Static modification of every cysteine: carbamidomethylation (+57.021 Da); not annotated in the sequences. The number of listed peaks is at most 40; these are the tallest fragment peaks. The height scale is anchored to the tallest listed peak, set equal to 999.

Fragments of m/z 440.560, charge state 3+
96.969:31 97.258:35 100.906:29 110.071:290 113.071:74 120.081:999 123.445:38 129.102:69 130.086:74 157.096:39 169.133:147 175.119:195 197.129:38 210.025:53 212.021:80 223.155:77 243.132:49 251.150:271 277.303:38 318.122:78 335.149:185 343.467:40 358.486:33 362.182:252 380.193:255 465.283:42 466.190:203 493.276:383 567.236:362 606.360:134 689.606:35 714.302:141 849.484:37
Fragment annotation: 175.119 is y1 +R, 335.149 is y2 +C, 466.190 is y3 +M, 567.236 is y4 +T, 714.302 is y5 +F, 251.150 is b2 +HL, 380.193 is b3 +E, 493.276 is b4 +I, 606.360 is b5 +L, 318.122 is y2-17, 362.182 is b3-18, 223.155 is a2, 465.283 is a4, 243.132 is int LE, 110.071 is H immonium, 120.081 is F immonium
Peptide call: HLEILFTMCR - 0.99
Mods: only the fixed ones
Elemental formula: C58H94N16O15S2
Calculated mass: 1318.6526 Da
Intensity explained: 81%
Observed mass: 1318.658 Da
Residues the ladder does not order: H1-L2

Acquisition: Sample species: Homo sapiens. Recorded for this sample: material: cultured cells; fraction: HILIC fraction 10. Enzymatic digestion was performed using trypsin. MS2 fragmentation method: HCD.